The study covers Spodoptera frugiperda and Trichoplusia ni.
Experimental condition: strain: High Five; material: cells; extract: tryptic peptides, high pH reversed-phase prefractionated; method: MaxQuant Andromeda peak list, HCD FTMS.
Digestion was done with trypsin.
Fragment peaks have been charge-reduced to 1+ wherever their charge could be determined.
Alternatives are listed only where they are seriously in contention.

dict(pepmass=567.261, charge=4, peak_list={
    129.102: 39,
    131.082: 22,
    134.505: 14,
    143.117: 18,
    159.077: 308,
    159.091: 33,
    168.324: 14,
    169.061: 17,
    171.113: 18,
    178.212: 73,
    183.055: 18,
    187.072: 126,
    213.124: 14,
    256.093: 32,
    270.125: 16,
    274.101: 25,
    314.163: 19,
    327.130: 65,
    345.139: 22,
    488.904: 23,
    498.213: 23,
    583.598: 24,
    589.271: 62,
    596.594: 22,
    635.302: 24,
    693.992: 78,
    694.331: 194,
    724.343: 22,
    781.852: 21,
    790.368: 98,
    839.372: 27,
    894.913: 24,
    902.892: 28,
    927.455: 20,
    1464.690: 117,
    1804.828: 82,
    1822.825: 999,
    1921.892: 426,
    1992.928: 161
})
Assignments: 314.163 = y5^2+, 927.455 = y8, 1464.690 = y12, 488.904 = y12^3+, 790.368 = y13^2+, 589.271 = y14^3+, 1822.825 = y15, 1921.892 = y16, 1992.928 = y17, 693.992 = y18^3+, 187.072 = b2, 274.101 = b3, 345.139 = b4, 129.102 = y1-H2O, 724.343 = y12-NH3^2+, 781.852 = y13-NH3^2+, 1804.828 = y15-H2O, 902.892 = y15-H2O^2+, 169.061 = b2-H2O, 256.093 = b3-H2O, 327.130 = b4-H2O, 159.077 = a2, 143.117 = int AV-CO, 171.113 = int AV, 159.091 = immonium W
Interpretation: DASAVGWDHREDAQTHQSQK
P(correct): 0.90
Modified residues: none; Calculated monoisotopic mass: 2265.0159 Da; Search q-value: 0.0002; Protein: Src substrate cortactin isoform X1 (LOC113499222, A0A7E5W471); Taxon: Trichoplusia ni; Residues the ladder does not order: D1-A2, H9-D12, A13-T15, H16-K20